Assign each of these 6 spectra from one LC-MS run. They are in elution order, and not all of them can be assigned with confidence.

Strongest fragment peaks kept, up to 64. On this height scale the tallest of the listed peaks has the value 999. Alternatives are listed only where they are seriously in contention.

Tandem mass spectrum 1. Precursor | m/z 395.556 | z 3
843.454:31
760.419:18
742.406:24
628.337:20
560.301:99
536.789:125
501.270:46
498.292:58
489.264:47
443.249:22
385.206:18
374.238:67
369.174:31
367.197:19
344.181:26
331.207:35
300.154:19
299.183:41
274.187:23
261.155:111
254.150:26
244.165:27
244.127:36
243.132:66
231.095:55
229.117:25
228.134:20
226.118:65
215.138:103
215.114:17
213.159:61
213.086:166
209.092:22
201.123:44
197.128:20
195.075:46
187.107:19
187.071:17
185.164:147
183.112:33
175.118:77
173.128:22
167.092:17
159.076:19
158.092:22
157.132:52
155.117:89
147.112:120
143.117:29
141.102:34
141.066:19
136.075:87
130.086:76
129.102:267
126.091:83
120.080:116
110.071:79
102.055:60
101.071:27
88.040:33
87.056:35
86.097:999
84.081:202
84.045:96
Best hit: no confident match

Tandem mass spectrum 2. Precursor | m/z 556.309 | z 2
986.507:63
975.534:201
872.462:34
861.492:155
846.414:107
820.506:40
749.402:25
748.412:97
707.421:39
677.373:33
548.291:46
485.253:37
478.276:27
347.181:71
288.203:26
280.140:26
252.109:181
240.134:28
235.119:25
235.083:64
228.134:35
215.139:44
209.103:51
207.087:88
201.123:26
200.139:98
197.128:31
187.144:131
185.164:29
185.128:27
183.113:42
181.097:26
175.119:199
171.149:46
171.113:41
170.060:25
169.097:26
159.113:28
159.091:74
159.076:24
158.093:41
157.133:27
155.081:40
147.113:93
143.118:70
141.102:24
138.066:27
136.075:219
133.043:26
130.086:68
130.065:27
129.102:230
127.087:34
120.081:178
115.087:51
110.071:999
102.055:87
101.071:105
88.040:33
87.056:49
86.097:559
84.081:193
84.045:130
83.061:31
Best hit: no reliable match

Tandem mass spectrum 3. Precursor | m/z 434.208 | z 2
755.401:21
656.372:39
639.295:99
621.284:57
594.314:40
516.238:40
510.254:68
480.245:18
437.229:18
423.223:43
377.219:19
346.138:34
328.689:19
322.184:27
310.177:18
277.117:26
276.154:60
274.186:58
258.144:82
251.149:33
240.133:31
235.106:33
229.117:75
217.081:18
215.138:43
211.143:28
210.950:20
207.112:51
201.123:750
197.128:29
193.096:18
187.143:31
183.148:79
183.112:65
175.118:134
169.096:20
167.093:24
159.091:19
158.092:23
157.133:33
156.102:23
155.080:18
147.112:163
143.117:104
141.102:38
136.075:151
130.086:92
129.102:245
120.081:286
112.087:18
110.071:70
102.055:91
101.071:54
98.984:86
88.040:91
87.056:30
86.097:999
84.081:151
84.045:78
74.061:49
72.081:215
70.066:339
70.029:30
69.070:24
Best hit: DLESFEK
ID confidence: 0.90
Elemental formula: C38H58N8O15 | Explained intensity: 61% | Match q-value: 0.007
Fragment ions: imm. E-H2O = 84.045 | imm. K-NH3 = 84.081 | imm. L/I = 86.097 | a1 = 88.040 | imm. E = 102.055 | imm. F = 120.081 | y1-H2O = 129.102 | y1-NH3 = 130.086 | y1 = 147.112 | a2 = 201.123 | internal SF-CO = 207.112 | internal ES = 217.081 | b2 = 229.117 | internal SF = 235.106 | y2-H2O = 258.144 | y2 = 276.154 | internal FE = 277.117 | y3 = 423.223 | y4 = 510.254 | y5-H2O = 621.284 | y5 = 639.295

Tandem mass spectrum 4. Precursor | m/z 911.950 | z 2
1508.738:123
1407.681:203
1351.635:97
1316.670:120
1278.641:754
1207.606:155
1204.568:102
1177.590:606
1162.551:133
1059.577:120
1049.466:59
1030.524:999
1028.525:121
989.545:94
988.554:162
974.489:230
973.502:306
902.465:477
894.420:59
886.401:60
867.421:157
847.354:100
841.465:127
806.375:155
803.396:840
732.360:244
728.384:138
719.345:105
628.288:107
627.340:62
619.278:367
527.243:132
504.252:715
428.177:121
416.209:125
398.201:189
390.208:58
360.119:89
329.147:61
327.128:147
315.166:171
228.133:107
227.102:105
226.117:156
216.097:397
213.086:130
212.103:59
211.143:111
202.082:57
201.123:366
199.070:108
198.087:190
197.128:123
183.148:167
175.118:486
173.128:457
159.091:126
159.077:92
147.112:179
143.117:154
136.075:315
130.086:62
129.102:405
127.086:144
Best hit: LSGGGTGFVAGNVC[+57.0215]VGSGAR
ID confidence: 0.20
Other candidates: LSGGTGGFVAGNVC[+57.0215]VGSGAR (confidence 0.15)
Fragment ions under the best match: a2 = 173.128 | y1 = 175.118 | b2 = 201.123 | b4 = 315.166 | y4 = 390.208

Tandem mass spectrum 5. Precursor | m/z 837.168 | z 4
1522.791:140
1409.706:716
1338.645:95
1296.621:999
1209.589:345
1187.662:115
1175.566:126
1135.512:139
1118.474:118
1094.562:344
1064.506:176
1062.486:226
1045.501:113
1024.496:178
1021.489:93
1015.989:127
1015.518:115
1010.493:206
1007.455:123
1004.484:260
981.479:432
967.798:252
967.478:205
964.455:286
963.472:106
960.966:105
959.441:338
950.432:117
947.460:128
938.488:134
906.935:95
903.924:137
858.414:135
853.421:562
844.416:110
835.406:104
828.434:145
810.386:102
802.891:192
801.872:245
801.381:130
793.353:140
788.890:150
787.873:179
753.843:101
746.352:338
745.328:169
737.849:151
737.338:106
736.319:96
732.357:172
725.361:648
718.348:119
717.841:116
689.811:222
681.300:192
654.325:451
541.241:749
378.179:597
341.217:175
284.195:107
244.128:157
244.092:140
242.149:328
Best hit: not identified

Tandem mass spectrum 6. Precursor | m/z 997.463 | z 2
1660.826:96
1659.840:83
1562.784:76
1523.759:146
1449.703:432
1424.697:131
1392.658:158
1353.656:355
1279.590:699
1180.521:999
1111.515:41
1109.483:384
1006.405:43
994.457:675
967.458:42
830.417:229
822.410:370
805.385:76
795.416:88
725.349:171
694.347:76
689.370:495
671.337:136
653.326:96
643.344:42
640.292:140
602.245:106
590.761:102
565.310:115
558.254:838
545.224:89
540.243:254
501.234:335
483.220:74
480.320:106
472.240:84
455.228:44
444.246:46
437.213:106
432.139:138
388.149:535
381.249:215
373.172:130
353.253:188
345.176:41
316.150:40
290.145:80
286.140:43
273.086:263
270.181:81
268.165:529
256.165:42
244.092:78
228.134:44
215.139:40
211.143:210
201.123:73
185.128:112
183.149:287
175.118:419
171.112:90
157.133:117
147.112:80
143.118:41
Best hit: unassigned

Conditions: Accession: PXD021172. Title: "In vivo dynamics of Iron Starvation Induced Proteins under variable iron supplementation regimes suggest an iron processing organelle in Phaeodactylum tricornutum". Material from Phaeodactylum tricornutum was analysed. The sample: material: cells. The sample was digested using trypsin. The experiment used Q Exactive Plus as its mass spectrometer.